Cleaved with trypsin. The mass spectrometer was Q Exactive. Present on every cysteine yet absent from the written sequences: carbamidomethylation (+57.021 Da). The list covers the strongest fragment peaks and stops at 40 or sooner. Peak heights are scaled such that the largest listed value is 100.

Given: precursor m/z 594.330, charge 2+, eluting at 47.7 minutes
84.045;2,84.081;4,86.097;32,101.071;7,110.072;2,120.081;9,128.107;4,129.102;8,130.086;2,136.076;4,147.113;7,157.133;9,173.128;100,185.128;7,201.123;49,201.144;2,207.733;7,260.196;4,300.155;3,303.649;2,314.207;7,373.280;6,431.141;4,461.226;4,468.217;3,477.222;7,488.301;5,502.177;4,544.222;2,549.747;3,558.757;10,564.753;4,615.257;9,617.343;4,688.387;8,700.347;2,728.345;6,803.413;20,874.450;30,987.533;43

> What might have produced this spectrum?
{"TVLADAEDLLK": 0.99}

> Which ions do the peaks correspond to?
173.128 [a2+], 201.123 [b2+], 987.533 [y9+], 86.097 [Imm-L/I], 874.450 [y8+], 803.413 [y7+], 157.133 [internal LA-CO], 688.387 [y6+], 129.102 [y1-H2O+], 314.207 [b3+], 147.113 [y1+], 185.128 [internal LA], 373.280 [y3+], 260.196 [y2+], 431.141 [internal DAED], 84.081 [Imm-K-NH3], 617.343 [y5+], 300.155 [internal LAD], 700.347 [b7+], 84.045 [Imm-E-H2O], 130.086 [y1-NH3+]

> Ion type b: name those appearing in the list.
b2, b3 and b7.

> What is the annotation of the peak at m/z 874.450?
The ion y8+ gives the peak at m/z 874.450; it corresponds to the last 8 residues (ADAEDLLK), charge 1+.